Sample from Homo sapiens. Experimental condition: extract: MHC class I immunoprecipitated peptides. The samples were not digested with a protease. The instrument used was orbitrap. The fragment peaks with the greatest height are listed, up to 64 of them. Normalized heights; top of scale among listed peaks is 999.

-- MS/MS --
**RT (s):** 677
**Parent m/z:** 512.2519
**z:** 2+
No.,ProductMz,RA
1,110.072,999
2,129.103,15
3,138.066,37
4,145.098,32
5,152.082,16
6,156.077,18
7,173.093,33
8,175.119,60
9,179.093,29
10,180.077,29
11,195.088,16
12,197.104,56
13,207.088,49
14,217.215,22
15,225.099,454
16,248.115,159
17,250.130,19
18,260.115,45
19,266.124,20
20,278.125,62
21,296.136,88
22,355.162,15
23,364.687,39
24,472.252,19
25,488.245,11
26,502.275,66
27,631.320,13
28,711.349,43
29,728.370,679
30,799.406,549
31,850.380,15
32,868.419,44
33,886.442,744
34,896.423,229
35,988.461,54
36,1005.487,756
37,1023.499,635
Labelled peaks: {"110.072": "H immonium", "886.442": "y(8)", "728.370": "y(6)", "1023.499": "precursor", "799.406": "y(7)", "225.099": "b(2)", "296.136": "b(3)", "502.275": "y(4)", "278.125": "b(3)-H2O", "175.119": "y(1)", "197.104": "a(2)", "207.088": "b(2)-H2O", "711.349": "y(6)-NH3", "364.687": "y(6) 2+", "355.162": "int(PEQ)", "631.320": "y(5)"}
Ranking:
1) HSAPEQQAR | 99%
PTMs: none
Mass error: -0.1 ppm
Matched intensity: 74%
Backbone bonds with an ion: 6 of 8
Protein's organism: Homo sapiens
Precursor neutral mass: 1022.489 Da
Stretches of unproven order: Q6-A8